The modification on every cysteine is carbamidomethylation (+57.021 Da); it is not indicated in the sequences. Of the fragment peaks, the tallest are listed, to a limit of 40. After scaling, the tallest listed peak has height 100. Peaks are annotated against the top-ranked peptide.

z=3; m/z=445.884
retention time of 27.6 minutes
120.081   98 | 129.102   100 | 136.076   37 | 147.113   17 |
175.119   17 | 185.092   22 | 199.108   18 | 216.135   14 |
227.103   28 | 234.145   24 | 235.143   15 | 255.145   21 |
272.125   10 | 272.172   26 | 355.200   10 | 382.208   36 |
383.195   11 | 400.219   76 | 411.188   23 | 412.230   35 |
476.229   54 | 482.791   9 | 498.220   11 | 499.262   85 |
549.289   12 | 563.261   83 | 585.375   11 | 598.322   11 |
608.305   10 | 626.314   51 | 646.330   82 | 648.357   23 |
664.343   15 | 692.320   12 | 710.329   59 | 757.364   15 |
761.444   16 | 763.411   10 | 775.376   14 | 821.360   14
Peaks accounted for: 175.119 [y1+], 272.172 [y2+], 476.229 [y4+], 563.261 [y5+], 710.329 [y6+], 216.135 [b2+], 400.219 [b4+], 626.314 [b6+], 255.145 [y2-NH3+], 412.230 [y4-CH4SO+], 499.262 [y5-CH4SO+], 646.330 [y6-CH4SO+], 692.320 [y6-H2O+], 775.376 [y7-CH4SO+], 821.360 [y7-H2O+], 411.188 [y7-H2O++], 199.108 [b2-NH3+], 382.208 [b4-H2O+], 383.195 [b4-NH3+], 608.305 [b6-H2O+], 598.322 [a6+], 185.092 [internal SP], 227.103 [internal PE], 272.125 [internal SPS], 120.081 [imm(F)]
Top hit: KSPSPEFSGM(ox)PR
Est. probability: 0.99
PTMs: oxidation on M10
Chemical formula: C57H90N16O19S
Share of listed intensity explained: 74%
Backbone bonds with an ion: 7 of 11
Precursor neutral mass: 1334.630 Da

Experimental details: The sample under study is from Homo sapiens. Recorded for this sample: clinical group: histologically normal; time: fetal; material: gut; extract: basic reversed-phase peptide fractionation; method: basic reversed-phase fractionation, LTQ Orbitrap Elite; fraction: 14. The enzyme used for digestion was trypsin. Peptides were fragmented with HCD.